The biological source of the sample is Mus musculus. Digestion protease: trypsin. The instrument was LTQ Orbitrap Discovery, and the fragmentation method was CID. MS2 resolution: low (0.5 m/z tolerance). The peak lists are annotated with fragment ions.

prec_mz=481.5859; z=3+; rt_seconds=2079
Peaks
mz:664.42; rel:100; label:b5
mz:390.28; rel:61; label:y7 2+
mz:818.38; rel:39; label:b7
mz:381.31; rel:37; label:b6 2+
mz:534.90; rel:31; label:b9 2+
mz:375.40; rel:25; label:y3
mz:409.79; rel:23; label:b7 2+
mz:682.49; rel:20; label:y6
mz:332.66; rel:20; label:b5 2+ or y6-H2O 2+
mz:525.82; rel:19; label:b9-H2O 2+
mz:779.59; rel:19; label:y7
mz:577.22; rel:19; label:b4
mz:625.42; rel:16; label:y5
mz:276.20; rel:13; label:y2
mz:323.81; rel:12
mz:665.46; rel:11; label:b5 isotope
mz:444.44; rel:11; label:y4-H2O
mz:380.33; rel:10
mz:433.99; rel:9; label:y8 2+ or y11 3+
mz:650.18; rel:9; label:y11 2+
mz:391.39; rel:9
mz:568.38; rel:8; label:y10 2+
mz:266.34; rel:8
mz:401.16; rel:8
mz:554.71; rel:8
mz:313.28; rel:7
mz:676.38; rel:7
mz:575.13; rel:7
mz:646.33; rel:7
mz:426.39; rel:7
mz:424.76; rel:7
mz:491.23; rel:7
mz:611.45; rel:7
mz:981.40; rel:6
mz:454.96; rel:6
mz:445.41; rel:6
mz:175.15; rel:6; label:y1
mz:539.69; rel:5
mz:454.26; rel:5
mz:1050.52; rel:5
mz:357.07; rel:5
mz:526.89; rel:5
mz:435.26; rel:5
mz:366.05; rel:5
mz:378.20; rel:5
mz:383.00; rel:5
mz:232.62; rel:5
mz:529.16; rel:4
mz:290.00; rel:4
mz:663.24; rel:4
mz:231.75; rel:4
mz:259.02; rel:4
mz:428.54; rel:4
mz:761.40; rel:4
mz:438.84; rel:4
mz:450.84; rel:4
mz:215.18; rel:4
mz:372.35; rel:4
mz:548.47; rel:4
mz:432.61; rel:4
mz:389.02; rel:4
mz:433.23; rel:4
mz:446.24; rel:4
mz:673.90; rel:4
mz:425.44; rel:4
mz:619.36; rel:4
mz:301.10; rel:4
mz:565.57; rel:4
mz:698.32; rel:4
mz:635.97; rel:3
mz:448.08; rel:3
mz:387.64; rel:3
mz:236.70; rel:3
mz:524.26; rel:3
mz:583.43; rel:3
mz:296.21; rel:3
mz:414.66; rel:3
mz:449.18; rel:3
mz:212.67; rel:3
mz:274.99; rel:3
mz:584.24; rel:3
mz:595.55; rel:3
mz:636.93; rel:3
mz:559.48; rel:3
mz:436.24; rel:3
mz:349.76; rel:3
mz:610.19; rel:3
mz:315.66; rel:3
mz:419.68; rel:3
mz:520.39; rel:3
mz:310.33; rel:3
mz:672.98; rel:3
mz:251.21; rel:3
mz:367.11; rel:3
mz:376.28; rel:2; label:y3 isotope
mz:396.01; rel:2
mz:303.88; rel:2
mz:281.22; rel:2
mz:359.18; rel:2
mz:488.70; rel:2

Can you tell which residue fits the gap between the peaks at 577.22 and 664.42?
Difference 87.20, in line with serine (S) (residue mass 87.03).

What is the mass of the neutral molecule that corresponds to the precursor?
Result 1441.736 Da; calc: (m/z − 1.00728) × 3.

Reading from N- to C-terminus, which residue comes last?
Arginine, symbol R.

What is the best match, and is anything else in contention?
[+57.0215]-SYRISPGYSVTR, probable